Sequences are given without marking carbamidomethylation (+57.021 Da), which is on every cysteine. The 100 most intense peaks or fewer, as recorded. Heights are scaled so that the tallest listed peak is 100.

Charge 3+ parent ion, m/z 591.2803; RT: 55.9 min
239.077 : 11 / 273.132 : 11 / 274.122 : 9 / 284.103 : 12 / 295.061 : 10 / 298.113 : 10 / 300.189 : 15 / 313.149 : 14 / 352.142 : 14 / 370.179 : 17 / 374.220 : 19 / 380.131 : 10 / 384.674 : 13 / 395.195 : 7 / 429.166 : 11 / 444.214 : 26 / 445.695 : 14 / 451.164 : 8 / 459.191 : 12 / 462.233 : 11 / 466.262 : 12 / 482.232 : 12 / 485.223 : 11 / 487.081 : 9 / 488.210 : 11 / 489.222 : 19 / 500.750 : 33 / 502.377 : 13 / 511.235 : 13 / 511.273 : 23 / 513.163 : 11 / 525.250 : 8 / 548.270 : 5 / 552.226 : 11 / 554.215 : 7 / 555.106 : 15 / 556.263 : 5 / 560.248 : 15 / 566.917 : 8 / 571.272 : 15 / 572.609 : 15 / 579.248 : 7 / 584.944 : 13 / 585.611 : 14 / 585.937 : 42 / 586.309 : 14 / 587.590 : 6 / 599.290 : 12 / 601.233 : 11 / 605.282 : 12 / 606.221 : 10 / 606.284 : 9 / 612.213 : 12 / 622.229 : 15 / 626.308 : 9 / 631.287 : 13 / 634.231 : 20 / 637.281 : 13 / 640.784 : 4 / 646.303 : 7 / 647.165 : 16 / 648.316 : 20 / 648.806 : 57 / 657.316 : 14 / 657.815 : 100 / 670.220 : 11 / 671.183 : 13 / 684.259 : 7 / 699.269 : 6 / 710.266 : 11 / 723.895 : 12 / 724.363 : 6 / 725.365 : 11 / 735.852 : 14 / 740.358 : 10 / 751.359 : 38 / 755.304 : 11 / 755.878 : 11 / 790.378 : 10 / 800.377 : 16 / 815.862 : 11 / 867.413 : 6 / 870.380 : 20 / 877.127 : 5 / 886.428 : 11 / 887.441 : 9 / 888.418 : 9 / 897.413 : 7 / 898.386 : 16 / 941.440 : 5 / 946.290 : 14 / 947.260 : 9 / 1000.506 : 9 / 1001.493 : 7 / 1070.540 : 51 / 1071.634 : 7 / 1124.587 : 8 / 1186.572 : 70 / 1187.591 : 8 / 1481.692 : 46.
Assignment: GTNWQDAIFNNHAQR
Certainty: 0.90
Calculated mass: 1770.8186 Da; Mass error: +0.2 ppm; Explained intensity: 20%; Cleavages seen: 6 of 14; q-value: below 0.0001; Protein match: TonB-linked outer membrane protein, SusC/RagA family (SAMN05444388_101374, A0A1M5GE35); Position in protein: 292-306; Taxon: Flavobacterium johnsoniae; Precursor neutral mass: 1770.819 Da
Annotated peaks: y11-NH3(2+) at 648.806, y9 at 1070.540, y12-H2O at 1481.692, y4 at 511.273, y11-H2O(2+) at 648.316, y3 at 374.220, y6(2+) at 370.179, y11(2+) at 657.316, precursor-NH3(3+) at 585.611, b4 at 459.191, b7-H2O at 755.304, y7 at 886.428, b6-H2O at 684.259

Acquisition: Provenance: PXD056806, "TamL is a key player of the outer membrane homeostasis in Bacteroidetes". Species sampled: Flavobacterium johnsoniae. Peptides were generated by digestion with trypsin. Spectrometer: timsTOF Pro.